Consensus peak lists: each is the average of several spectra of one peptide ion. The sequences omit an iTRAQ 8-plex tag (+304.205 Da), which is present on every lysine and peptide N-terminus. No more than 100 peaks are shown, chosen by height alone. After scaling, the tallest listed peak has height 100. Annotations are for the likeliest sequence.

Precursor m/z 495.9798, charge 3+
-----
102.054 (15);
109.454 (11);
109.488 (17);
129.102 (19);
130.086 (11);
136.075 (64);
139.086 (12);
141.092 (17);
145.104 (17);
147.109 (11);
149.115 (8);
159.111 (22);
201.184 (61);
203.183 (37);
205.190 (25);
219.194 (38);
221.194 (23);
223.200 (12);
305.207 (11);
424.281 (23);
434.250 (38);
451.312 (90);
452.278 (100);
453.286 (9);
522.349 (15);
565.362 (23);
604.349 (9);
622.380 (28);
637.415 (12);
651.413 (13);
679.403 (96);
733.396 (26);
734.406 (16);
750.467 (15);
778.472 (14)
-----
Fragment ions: y1 +K (451.312), y3 +SV (637.415), b1 +F (452.278), b2 +L (565.362), b3 +G (622.380), b4 +G (679.403), b5 +V (778.472), a1 (424.281), a4 (651.413), a5 (750.467), cleaved tag (305.207), b1 isotope (453.286)
ID: FLGGVASVK
How sure: very high, 99%
Molecular formula: C55[13C]14H116N16[15N]2O17 | Monoisotopic mass: 1484.9176 Da | Share of listed intensity explained: 45% | Backbone bonds with an ion: 7 of 8 | Protein: Protein SUPPRESSOR OF QUENCHING 1, chloroplastic (SOQ1, Q8VZ10) | Protein positions: 123-131

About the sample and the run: Organism of origin: Arabidopsis thaliana. Fragmented using HCD.